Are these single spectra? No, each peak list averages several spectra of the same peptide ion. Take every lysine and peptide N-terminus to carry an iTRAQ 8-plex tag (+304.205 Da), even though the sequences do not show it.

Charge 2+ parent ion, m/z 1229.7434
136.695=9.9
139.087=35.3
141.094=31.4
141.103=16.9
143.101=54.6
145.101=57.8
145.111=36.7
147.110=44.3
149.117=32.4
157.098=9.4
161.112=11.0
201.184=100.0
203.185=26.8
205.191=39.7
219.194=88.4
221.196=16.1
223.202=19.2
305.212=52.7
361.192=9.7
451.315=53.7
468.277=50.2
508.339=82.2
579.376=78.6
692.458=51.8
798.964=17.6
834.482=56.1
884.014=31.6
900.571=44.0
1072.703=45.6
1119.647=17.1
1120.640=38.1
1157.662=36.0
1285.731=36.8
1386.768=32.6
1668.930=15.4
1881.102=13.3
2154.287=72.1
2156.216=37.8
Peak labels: {"451.315": "y1", "508.339": "y2", "579.376": "y3", "692.458": "y4", "1072.703": "y8", "468.277": "b1", "900.571": "b2", "1157.662": "b4", "1285.731": "b5", "1386.768": "b6", "798.964": "b8²⁺", "834.482": "b9²⁺", "884.014": "b10²⁺", "305.212": "tag ion"}
ID: YKQEQTPLAVIAGK 99%
Mods: only the fixed ones
Molecular formula: C91[13C]21H188N27[15N]3O30
Calculated mass: 2457.4723 Da
Residues whose order the peaks leave open: Q3-E4, P7-L8

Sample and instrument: Sampled organism(s): Escherichia coli. These are HCD spectra.